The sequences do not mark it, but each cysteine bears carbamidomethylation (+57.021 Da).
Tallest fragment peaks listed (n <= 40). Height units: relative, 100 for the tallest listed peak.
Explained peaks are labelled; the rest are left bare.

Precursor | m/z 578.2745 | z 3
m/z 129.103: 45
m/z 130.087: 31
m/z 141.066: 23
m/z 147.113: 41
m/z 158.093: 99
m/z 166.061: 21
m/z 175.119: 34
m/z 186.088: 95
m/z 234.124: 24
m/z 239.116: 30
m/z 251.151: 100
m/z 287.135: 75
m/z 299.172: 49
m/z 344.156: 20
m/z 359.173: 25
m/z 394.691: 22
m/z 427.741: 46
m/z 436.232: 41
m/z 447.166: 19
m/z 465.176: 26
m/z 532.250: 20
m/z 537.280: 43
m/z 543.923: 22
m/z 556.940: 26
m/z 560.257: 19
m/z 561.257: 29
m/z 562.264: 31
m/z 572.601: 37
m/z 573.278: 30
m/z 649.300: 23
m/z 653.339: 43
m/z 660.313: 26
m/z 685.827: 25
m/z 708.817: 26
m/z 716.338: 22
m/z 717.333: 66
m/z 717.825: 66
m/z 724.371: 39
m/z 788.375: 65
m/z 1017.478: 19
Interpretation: no confident match

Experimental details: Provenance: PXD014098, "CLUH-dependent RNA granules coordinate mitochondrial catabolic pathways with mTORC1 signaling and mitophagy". The sample comes from Mus musculus. Sample conditions: material: primary hepatocytes; genotype: liver-specific Cluh knockout. Protease for the digest: trypsin. The spectra come from Q Exactive, and fragmentation was by HCD.